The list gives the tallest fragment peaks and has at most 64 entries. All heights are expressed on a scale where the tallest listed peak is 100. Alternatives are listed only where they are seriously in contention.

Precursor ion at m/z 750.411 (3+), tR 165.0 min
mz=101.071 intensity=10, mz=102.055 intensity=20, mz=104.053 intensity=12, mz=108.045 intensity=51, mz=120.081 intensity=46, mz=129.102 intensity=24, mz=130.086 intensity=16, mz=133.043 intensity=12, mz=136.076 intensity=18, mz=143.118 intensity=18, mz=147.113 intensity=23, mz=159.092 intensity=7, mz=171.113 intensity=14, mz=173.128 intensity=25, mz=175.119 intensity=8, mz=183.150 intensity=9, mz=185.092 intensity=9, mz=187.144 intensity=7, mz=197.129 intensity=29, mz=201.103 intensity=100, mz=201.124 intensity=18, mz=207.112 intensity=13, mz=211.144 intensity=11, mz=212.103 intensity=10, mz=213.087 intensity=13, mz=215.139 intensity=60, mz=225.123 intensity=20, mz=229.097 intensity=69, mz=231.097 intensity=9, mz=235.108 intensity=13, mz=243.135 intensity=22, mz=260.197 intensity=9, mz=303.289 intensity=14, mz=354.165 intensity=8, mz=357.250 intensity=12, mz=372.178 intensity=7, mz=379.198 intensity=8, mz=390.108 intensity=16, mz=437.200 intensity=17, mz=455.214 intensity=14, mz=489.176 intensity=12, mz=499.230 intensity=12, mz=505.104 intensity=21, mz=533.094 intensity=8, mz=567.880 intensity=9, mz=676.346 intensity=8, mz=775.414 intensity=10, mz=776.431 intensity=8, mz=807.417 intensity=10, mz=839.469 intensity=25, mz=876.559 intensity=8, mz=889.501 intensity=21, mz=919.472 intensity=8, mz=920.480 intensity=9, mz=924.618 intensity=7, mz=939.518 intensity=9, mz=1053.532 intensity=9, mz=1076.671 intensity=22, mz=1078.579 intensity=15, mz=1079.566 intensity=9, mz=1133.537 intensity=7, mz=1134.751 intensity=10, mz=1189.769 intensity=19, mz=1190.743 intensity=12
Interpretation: ELETVC(+57.02)NDVLSLLDKFLIK
Estimated confidence: 99%
Modified residues: carbamidomethylation on C6
Elemental formula: C101H169N23O32S
Calculated monoisotopic mass: 2248.2025 Da
Share of listed intensity explained: 36%
Bond coverage: 9 of 18
From protein: 14-3-3 protein eta (YWHAH, Q04917)
Taxon: Homo sapiens
Fragment matches:
mz=101.071 intensity=10 id=none, mz=102.055 intensity=20 id=a1, mz=104.053 intensity=12 id=none, mz=108.045 intensity=51 id=none, mz=120.081 intensity=46 id=F immonium, mz=129.102 intensity=24 id=y1-H2O, mz=130.086 intensity=16 id=y1-NH3, mz=133.043 intensity=12 id=C(cam) immonium, mz=136.076 intensity=18 id=none, mz=143.118 intensity=18 id=none, mz=147.113 intensity=23 id=y1, mz=159.092 intensity=7 id=none, mz=171.113 intensity=14 id=none, mz=173.128 intensity=25 id=none, mz=175.119 intensity=8 id=none, mz=183.150 intensity=9 id=none, mz=185.092 intensity=9 id=none, mz=187.144 intensity=7 id=y3²⁺, mz=197.129 intensity=29 id=none, mz=201.103 intensity=100 id=none, mz=201.124 intensity=18 id=none, mz=207.112 intensity=13 id=none, mz=211.144 intensity=11 id=none, mz=212.103 intensity=10 id=none, mz=213.087 intensity=13 id=none, mz=215.139 intensity=60 id=a2, mz=225.123 intensity=20 id=b2-H2O, mz=229.097 intensity=69 id=none, mz=231.097 intensity=9 id=none, mz=235.108 intensity=13 id=none, mz=243.135 intensity=22 id=b2, mz=260.197 intensity=9 id=y2, mz=303.289 intensity=14 id=none, mz=354.165 intensity=8 id=b3-H2O, mz=357.250 intensity=12 id=none, mz=372.178 intensity=7 id=b3, mz=379.198 intensity=8 id=none, mz=390.108 intensity=16 id=int C(+57.02)ND, mz=437.200 intensity=17 id=none, mz=455.214 intensity=14 id=b4-H2O, mz=489.176 intensity=12 id=int VC(+57.02)ND, mz=499.230 intensity=12 id=none, mz=505.104 intensity=21 id=none, mz=533.094 intensity=8 id=none, mz=567.880 intensity=9 id=none, mz=676.346 intensity=8 id=none, mz=775.414 intensity=10 id=none, mz=776.431 intensity=8 id=none, mz=807.417 intensity=10 id=none, mz=839.469 intensity=25 id=y14²⁺, mz=876.559 intensity=8 id=y7, mz=889.501 intensity=21 id=none, mz=919.472 intensity=8 id=none, mz=920.480 intensity=9 id=none, mz=924.618 intensity=7 id=none, mz=939.518 intensity=9 id=y16²⁺, mz=1053.532 intensity=9 id=none, mz=1076.671 intensity=22 id=y9, mz=1078.579 intensity=15 id=none, mz=1079.566 intensity=9 id=none, mz=1133.537 intensity=7 id=none, mz=1134.751 intensity=10 id=none, mz=1189.769 intensity=19 id=y10, mz=1190.743 intensity=12 id=none

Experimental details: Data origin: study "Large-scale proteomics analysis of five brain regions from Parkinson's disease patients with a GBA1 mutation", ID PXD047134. The sample is from Homo sapiens. Sample conditions: material: brain tissue; clinical group: idiopathic Parkinson's disease. Proteolysis: trypsin. Run on Q Exactive HF, fragmented with HCD.